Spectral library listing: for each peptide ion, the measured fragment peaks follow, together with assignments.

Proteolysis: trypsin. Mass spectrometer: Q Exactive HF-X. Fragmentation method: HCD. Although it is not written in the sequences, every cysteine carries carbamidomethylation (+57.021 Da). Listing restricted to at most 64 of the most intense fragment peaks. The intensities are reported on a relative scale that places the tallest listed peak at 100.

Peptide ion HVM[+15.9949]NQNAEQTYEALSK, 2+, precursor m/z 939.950
104.436 11
104.491 8
110.073 36 imm. H
129.104 17 y1-H2O
130.088 5 y1-NH3
136.065 4
136.078 13 imm. Y
147.115 14 y1
209.143 69 a2
216.138 7 y2-H2O
234.148 56 y2
237.138 84 b2
237.166 4
293.119 7 int(YE)
300.934 16
302.166 11
318.154 11
347.234 23 y3
364.155 7 int(YEA)
366.166 8 b3-H2O
384.176 7 b3
394.167 6 int(TYE)
418.271 37 y4
498.220 7 b4
547.317 18 y5
576.257 14 b10-H2O^2
585.262 15 b10^2
626.279 13 b5
657.788 12 b11-H2O^2
681.347 5
710.386 10 y6
722.313 8 b6-H2O
731.318 10 b12^2
740.330 9 b6
747.402 11
766.838 9 b13^2
811.403 13
849.112 4
898.943 6
899.444 16
907.950 100 prec-CH4SO^2
922.460 8 y8-NH3
922.927 4
923.432 6
930.948 17 prec-H2O^2
931.441 36 prec-NH3^2
1004.472 4 b9-CH4SO
1050.528 5 y9-H2O
1068.490 18
1139.577 10 y10
1151.507 8 b10-H2O
1169.526 11 b10
1170.511 4
1253.623 16 y11
1332.579 5 b11
1381.658 5
1397.624 4 b12-CH4SO
1461.612 9 b12
1495.731 12 y13
1532.670 10 b13
1578.761 16 y14-CH4SO
1581.747 4 b14-CH4SO
1642.757 21 y14
1645.764 9 b14
Estimated probability: 99%

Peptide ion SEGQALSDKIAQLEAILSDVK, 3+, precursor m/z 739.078
101.073 15 imm. Q
102.977 11
129.104 43 y1-H2O
133.087 15
136.077 16
147.114 34 y1
157.136 11
183.115 22
185.132 15
185.168 17
189.089 48 a2
200.142 52
201.126 38
217.085 54 b2
228.138 40
229.121 29
233.132 15
242.152 16
246.184 18 y2
261.128 19
261.160 15
285.159 48
300.159 17
300.947 100
313.190 12 int(QAL)
333.391 13
339.207 45
356.230 12
366.219 35
384.229 27
419.755 13
419.816 21
448.242 18 y4
473.205 17 b5
527.181 11
546.834 13
547.332 24
561.333 29 y5
674.413 17 y6
719.444 23
729.938 24
815.459 16 y15^2
815.974 12
824.149 13
872.494 19
874.500 22 y8
907.530 27 y17^2
987.587 17 y9
1000.072 22 y19^2
1092.673 82
1186.677 17 y11
1249.756 15
Estimated probability: 99%